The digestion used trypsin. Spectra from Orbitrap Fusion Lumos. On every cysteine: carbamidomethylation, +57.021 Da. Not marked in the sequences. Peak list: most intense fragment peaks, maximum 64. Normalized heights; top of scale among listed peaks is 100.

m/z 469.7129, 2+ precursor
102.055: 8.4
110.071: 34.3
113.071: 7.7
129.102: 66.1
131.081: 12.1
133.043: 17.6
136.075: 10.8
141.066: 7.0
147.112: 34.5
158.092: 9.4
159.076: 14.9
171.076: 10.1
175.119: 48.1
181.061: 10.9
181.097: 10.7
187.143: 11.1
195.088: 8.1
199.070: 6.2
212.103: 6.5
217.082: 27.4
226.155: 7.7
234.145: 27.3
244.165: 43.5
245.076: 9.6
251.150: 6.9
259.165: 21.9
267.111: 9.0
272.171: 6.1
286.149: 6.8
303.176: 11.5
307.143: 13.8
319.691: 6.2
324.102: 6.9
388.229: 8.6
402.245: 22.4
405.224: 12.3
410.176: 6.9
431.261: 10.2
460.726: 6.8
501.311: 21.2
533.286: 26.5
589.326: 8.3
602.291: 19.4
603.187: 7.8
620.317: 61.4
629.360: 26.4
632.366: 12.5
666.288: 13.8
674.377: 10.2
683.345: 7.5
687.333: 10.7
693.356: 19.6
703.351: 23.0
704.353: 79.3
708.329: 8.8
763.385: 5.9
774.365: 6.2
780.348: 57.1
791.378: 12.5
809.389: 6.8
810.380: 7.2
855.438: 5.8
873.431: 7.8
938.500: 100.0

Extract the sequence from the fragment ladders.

In neutral form, the 2+ precursor at m/z 469.7129 has a mass of 937.411 Da.

y series | from C-terminus | start H2O + H+ (19.018):
y1 175.119: +156.101 = R
y2 303.176: +128.057 = Q
y3 402.245: +99.069 = V
y4 533.286: +131.041 = M
y5 620.317: +87.031 = S
y6 780.348: +160.031 = C(+57.02)
Delta mass, final y ion to intact peptide (MH+): 158.07 = possibly A + S, or G + T

The steps fix [158.07 Da]CSMVQR, where a mass stands for residues that they leave open.

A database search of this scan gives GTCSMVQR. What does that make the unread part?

Gap 158.07 -> GT (158.069)
Its calculated mass is 937.411 Da, and the precursor gives 937.411.

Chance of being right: 0.99
Identified fragments: 620.317 [y5], 780.348 [y6], 175.119 [y1], 533.286 [y4], 402.245 [y3], 133.043 [imm(C(cam))], 159.076 [b2], 131.081 [a2], 303.176 [y2], 158.092 [y1-NH3], 141.066 [b2-H2O], 286.149 [y2-NH3]